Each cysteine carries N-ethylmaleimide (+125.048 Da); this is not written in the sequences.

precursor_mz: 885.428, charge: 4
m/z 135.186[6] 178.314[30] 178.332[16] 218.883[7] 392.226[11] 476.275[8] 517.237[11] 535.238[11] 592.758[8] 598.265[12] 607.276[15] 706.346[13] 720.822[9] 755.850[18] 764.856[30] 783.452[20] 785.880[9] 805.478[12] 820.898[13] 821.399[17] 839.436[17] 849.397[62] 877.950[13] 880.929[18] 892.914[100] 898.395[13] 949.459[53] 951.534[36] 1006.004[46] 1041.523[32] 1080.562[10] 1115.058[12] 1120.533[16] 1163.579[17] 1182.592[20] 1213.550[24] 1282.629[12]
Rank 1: QEESRPSTPSNPFALLSGGGDMAEEPAPASQRPK
Estimated confidence: fairly confident, 90%
PTMs: none
Formula: C149H236N44O54S
Explained intensity: 78%
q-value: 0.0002
Precursor neutral mass: 3537.683 Da
Order not fixed by the main ion series: Q1-N11, G19-D21, M22-E24, P26-A27, P28-K34
Assignments: 892.91 y18^2+, 849.40 y17^2+, 949.46 y19^2+, 1006.00 y20^2+, 951.53 y9, 1041.52 y21^2+, 764.86 b14^2+, 1213.55 b11, 783.45 y7, 755.85 b14-H2O^2+, 880.93 p-H2O^4+, 1163.58 y23^2+, 821.40 b15^2+, 607.28 b11^2+, 820.90 y16^2+, 706.35 y13^2+, 898.40 b8-NH3, 877.95 b16^2+, 1115.06 y22^2+, 598.27 b11-H2O^2+, 392.23 y7^2+, 1080.56 y10, 720.82 b13-NH3^2+, 476.28 y9^2+

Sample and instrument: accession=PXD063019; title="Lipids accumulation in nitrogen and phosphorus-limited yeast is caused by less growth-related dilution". Species in the dataset: Yarrowia lipolytica and Rhodotorula toruloides. Recorded for this sample: strain: IFO0880; material: cells; method: label-free data-dependent acquisition, Orbitrap Fusion Lumos. Cleaved with trypsin. How were the ions fragmented? By HCD.